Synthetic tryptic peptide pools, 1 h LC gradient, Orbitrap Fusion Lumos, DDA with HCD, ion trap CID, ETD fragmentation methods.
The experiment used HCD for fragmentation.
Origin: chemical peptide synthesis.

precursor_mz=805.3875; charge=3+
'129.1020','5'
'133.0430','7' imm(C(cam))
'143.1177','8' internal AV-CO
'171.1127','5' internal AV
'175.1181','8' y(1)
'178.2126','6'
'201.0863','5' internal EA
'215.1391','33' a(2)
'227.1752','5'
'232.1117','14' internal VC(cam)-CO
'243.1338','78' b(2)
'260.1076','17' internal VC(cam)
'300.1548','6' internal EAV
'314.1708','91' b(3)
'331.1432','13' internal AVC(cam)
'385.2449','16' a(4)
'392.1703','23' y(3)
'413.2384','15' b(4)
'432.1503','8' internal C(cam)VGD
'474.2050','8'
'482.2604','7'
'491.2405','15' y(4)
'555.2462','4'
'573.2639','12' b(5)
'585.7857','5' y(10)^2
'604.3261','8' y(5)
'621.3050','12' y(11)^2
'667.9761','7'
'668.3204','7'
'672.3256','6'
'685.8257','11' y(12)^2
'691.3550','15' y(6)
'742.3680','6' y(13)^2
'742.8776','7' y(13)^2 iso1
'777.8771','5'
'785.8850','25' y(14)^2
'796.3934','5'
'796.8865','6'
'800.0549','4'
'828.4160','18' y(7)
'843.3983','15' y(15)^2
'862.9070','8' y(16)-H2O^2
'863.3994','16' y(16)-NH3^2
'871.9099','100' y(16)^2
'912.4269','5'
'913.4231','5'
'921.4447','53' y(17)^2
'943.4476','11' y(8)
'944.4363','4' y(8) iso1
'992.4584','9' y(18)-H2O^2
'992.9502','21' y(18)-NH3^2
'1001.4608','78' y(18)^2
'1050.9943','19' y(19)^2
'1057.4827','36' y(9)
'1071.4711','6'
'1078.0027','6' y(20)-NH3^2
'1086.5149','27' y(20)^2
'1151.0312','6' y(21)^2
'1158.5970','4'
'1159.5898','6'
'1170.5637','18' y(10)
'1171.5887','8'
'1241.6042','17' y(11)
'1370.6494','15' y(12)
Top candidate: IEAVC(cam)VGDSIEAINDHSIVGC(cam)R - near certain, 99%
Precursor mass error: +1.7 ppm
Explained intensity: 90%
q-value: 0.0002
Neutral mass: 2413.141 Da
Residues the ladder does not order: G20-C21